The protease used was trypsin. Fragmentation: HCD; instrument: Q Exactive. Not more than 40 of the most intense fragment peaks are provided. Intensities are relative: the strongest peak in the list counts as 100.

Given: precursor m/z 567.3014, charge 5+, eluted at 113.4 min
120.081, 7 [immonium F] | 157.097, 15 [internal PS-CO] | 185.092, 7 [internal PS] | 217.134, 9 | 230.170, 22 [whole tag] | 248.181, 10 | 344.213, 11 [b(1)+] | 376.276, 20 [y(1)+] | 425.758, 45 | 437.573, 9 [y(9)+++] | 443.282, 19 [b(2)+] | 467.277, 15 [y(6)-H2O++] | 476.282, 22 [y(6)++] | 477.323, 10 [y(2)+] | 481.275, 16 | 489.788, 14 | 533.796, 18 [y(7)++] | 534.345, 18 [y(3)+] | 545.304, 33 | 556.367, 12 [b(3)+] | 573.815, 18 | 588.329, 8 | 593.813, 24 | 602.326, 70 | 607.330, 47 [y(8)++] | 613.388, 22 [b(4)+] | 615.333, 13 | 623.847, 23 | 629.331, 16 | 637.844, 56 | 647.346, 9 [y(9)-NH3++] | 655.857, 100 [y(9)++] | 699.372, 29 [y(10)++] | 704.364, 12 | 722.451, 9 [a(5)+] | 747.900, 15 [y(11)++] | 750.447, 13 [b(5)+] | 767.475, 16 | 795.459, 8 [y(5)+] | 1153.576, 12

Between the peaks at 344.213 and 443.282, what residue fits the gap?
The peaks are 99.069 apart, matching valine (V) with residue mass 99.068.

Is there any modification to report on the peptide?
Yes (a TMT 6/10/11-plex tag on the N-terminus, oxidation on M6 and a TMT 6/10/11-plex tag on K22).

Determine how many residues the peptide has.
22 residues in total.

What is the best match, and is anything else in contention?
- (+229.16)-NVLGHM(+15.99)QQGGAPSPFDRNFGTK(+229.16)	90%

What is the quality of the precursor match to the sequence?
Calculated m/z: 567.2981; error: +5.8 ppm.

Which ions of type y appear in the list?
y1, y2, y3, y5, y6, y7, y8, y9, y10 and y11.